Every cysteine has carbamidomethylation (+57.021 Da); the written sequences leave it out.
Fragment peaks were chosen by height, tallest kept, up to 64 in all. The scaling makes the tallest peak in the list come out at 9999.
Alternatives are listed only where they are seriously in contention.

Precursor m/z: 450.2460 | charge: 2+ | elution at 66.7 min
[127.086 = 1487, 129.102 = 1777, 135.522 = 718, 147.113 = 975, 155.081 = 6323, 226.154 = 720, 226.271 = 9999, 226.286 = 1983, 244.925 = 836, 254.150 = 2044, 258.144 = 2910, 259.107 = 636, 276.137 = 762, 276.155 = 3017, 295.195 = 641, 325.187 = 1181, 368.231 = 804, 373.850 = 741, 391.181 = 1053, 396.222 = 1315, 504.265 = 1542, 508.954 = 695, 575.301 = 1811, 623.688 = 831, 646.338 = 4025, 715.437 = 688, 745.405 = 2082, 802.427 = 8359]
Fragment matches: a2+ 127.09 | y1-H2O+ 129.10 | y1+ 147.11 | b2+ 155.08 | a3+ 226.15 | b3+ 254.15 | y2-H2O+ 258.14 | y2+ 276.16 | b4+ 325.19 | a5+ 368.23 | y3+ 391.18 | b5+ 396.22 | y4+ 504.27 | y5+ 575.30 | y6+ 646.34 | y7+ 745.41 | y8+ 802.43
Interpretation: PGVAALDEK
Certainty: 0.99
Lower-ranked matches: none
Precursor error: +1.6 ppm; Share of listed intensity explained: 69%; Specificity: one end was not made by the enzyme

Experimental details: Species listed for the study: Synechocystis sp. PCC 6803 and Chlamydomonas reinhardtii. Recorded for this sample: extract: co-immunoprecipitation eluate, in-gel trypsin digest. Cleavage enzyme: trypsin. Fragmented using HCD.